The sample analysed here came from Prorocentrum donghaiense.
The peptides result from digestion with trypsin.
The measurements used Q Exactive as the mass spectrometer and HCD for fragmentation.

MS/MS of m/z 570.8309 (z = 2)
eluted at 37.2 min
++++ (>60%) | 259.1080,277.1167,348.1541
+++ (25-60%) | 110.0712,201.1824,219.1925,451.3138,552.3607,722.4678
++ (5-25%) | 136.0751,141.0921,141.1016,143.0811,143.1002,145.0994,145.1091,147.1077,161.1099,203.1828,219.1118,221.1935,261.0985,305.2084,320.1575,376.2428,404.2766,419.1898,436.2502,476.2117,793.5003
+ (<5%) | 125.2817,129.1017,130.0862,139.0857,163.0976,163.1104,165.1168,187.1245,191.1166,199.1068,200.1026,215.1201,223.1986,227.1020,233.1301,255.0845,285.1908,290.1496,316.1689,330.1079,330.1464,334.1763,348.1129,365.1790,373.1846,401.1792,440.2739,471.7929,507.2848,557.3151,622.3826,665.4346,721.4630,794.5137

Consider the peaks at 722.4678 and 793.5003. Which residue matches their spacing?
The gap amounts to 71.0325; the matching residue is alanine (A) at residue mass 71.0371.

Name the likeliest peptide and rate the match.
1) [+42.0106]-SFAAGLTK[+304.2054] - 99%

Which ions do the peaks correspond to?
b2-H2O+ 259.1080, b3+ 348.1541, b2+ 277.1167, y2+ 552.3607, y1+ 451.3138, y4+ 722.4678, b4+ 419.1898, cleaved tag 305.2084, int. FA 219.1118, y5+ 793.5003, b5+ 476.2117, int. AA 143.0811, a3+ 320.1575, int. FAA 290.1496, int. AAG 200.1026, b3-H2O+ 330.1464, int. FA-CO 191.1166, b4-H2O+ 401.1792